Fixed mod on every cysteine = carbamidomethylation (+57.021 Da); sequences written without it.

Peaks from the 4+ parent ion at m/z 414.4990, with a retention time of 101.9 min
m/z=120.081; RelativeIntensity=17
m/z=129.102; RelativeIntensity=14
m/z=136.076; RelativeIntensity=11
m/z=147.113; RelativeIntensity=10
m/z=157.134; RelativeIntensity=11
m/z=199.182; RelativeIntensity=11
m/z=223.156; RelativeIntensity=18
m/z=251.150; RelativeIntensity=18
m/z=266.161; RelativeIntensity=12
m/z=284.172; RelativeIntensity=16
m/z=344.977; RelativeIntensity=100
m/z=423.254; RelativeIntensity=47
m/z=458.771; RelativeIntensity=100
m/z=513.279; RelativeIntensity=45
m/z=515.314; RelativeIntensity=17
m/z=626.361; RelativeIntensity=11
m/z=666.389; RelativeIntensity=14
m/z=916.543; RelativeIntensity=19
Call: HIVRPLEALLTQHK (prob. 0.99)
PTMs: none | Monoisotopic mass: 1653.9679 Da | Matched intensity: 67% | Bonds covered: 7 of 13 | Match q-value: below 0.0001 | Protein: Putative H/ACA ribonucleoprotein complex subunit 4 (dkc-1, O17919) | Residues: 272-285 | Species: Caenorhabditis elegans | Precursor neutral mass: 1653.967 Da
Fragment annotation: 147.113 = y1, 284.172 = y2, 513.279 = y4, 626.361 = y5, 251.150 = b2, 423.254 = b7 2+, 916.543 = b8, 458.771 = b8 2+, 515.314 = b9 2+, 129.102 = y1-H2O, 266.161 = y2-H2O, 223.156 = a2

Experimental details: Sampled organism(s): Caenorhabditis elegans. Sample conditions: material: whole animals, neuronal proteins labelled by TurboID; genotype: pan-neuronal pkc-1(A160E) gain of function; pan-neuronal TurboID; time: young adult; extract: streptavidin-enriched proteins, total peptides. Digestion: trypsin. Instrument = Q Exactive HF; fragmentation = HCD.